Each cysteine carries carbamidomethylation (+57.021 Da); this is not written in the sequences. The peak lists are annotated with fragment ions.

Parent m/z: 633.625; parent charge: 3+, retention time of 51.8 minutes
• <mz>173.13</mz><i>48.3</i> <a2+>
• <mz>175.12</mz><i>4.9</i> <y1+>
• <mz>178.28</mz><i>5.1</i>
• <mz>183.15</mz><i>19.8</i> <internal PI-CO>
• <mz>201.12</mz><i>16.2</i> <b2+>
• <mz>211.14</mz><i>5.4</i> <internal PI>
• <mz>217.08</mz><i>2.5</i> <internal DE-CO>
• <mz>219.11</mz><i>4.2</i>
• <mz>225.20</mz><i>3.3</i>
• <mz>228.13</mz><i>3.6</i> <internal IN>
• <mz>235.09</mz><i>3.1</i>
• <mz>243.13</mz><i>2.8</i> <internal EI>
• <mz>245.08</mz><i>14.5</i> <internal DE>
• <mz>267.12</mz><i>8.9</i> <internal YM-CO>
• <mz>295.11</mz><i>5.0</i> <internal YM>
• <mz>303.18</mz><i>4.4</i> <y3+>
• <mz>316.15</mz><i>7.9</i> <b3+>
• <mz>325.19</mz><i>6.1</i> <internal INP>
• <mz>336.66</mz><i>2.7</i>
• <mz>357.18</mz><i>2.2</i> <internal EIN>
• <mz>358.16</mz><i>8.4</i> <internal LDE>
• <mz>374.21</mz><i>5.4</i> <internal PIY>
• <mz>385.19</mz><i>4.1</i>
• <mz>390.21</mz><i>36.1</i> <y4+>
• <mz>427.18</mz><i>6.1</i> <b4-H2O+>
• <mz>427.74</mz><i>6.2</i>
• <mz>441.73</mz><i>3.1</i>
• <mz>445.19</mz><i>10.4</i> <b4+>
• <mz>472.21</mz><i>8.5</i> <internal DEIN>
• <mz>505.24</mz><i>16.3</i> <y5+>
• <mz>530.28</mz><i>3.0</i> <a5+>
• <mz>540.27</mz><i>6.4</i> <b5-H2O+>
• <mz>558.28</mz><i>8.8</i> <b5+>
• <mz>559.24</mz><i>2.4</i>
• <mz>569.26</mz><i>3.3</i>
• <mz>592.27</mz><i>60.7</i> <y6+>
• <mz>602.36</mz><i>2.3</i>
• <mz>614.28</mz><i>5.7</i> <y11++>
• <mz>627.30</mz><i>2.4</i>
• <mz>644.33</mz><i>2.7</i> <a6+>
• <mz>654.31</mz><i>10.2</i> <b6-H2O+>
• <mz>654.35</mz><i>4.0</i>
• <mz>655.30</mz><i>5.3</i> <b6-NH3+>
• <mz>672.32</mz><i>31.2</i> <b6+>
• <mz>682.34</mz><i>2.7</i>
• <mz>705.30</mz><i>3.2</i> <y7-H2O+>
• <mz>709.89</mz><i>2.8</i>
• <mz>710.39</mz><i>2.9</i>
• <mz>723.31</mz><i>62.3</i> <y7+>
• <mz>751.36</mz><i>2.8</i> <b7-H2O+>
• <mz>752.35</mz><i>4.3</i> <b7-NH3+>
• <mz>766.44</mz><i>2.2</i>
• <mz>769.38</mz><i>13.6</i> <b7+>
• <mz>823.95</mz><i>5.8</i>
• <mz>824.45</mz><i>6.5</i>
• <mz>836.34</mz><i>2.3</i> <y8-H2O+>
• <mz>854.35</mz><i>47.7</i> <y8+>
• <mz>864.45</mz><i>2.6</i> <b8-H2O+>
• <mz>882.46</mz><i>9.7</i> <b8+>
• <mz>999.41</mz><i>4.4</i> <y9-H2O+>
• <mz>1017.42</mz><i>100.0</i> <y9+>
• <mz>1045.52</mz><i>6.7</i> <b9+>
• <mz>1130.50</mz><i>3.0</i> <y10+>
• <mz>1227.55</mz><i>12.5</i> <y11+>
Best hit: SLDEINPIYMMSDSGAR
Match confidence: 50%
Alternatives: SLDELNPIYMMSDSGAR - 50%
Mass alone cannot separate the I and L versions.
Precursor neutral mass: 1897.853 Da

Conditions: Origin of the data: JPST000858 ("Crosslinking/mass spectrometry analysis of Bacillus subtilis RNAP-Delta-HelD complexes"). Cleaved with trypsin. Acquired on Orbitrap Fusion Lumos.